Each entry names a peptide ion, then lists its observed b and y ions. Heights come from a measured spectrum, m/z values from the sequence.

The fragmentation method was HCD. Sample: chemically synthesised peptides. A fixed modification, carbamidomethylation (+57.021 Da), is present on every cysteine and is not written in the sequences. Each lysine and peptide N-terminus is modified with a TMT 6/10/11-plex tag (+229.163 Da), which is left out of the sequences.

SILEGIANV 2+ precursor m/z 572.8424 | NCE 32
mz=729.434 int=10000 [b5] | mz=842.518 int=3899 [b6] | mz=913.556 int=3000 [b7] | mz=232.129 int=2100 [y2]
mz=672.413 int=1801 [b4] | mz=543.370 int=1400 [b3] | mz=430.286 int=1100 [b2] | mz=303.166 int=600 [y3]
mz=118.086 int=300 [y1] | mz=317.202 int=300 [b1] | mz=1027.599 int=300 [b8]

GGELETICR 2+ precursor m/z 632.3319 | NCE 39
mz=175.119 int=10000 [y1] | mz=715.382 int=9600 [b5] | mz=816.430 int=8398 [b6] | mz=473.256 int=6802 [b3]
mz=586.340 int=5400 [b4] | mz=549.281 int=4500 [y4] | mz=1089.545 int=2600 [b8] | mz=791.408 int=2400 [y6]
mz=929.514 int=2100 [b7] | mz=287.192 int=1700 [b1] | mz=335.150 int=1400 [y2] | mz=448.234 int=1300 [y3]
mz=920.451 int=800 [y7] | mz=977.472 int=700 [y8]

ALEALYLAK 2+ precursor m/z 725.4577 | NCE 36
mz=301.207 int=10000 [b1] | mz=543.334 int=9600 [b3] | mz=376.276 int=9102 [y1] | mz=614.371 int=9102 [b4]
mz=727.455 int=9102 [b5] | mz=447.313 int=8701 [y2] | mz=723.460 int=6699 [y4] | mz=560.397 int=6099 [y3]
mz=414.291 int=6001 [b2] | mz=890.518 int=4600 [b6] | mz=907.581 int=2500 [y6] | mz=836.544 int=2400 [y5]
mz=1003.603 int=2300 [b7] | mz=1036.624 int=1400 [y7] | mz=1074.640 int=1100 [b8] | mz=1149.708 int=1100 [y8]

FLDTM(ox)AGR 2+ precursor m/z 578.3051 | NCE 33
mz=605.350 int=10000 [b3] | mz=551.261 int=5298 [y5] | mz=175.119 int=2700 [y1] | mz=377.239 int=2600 [b1]
mz=490.323 int=1400 [b2] | mz=706.397 int=1100 [b4] | mz=303.178 int=800 [y3] | mz=779.372 int=600 [y7]
mz=232.140 int=500 [y2] | mz=853.433 int=500 [b5] | mz=924.470 int=400 [b6] | mz=981.491 int=400 [b7]
mz=666.288 int=300 [y6]

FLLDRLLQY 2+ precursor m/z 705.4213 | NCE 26
mz=614.884 int=10000 [b8²⁺] | mz=692.409 int=7002 [y5] | mz=718.434 int=5298 [b4] | mz=1033.604 int=2600 [y8]
mz=377.239 int=1801 [b1] | mz=920.520 int=1801 [y7] | mz=310.140 int=1300 [y2] | mz=550.855 int=1300 [b7²⁺]
mz=490.323 int=1200 [b2] | mz=603.407 int=1000 [b3] | mz=437.771 int=900 [b5²⁺] | mz=807.436 int=900 [y6]
mz=1100.703 int=800 [b7] | mz=494.313 int=700 [b6²⁺] | mz=182.081 int=300 [y1]

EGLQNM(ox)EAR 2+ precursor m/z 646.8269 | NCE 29
mz=246.156 int=10000 [y2] | mz=1047.498 int=6001 [b7] | mz=175.119 int=2666 [y1] | mz=359.213 int=2666 [b1]
mz=657.377 int=2666 [b4] | mz=934.441 int=2666 [y8] | mz=529.318 int=2000 [b3] | mz=1118.535 int=2000 [b8]
mz=771.420 int=1333 [b5] | mz=918.455 int=667 [b6]

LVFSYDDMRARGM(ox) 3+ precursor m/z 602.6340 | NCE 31
mz=369.181 int=10000 [y6²⁺] | mz=1069.540 int=2791 [b7] | mz=426.694 int=2325 [y7²⁺] | mz=442.323 int=1628 [b2]
mz=676.423 int=1628 [b4] | mz=343.254 int=1395 [b1] | mz=589.391 int=1395 [b3] | mz=954.513 int=1395 [b6]
mz=166.053 int=465 [y1] | mz=450.213 int=465 [y4] | mz=678.845 int=233 [b9²⁺] | mz=682.790 int=233 [y11²⁺]
mz=732.324 int=233 [y12²⁺] | mz=839.486 int=233 [b5]

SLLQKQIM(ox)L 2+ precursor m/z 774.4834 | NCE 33
mz=635.418 int=10000 [b7²⁺] | mz=578.876 int=7598 [b6²⁺] | mz=708.936 int=3000 [b8²⁺] | mz=430.286 int=2000 [b2]
mz=514.847 int=1899 [b5²⁺] | mz=317.202 int=1801 [b1] | mz=543.370 int=1801 [b3] | mz=671.429 int=1000 [b4]
mz=279.137 int=700 [y2] | mz=877.538 int=400 [y5] | mz=1005.596 int=400 [y6] | mz=392.221 int=300 [y3]
mz=1028.687 int=300 [b5] | mz=1118.681 int=300 [y7] | mz=1156.745 int=200 [b6]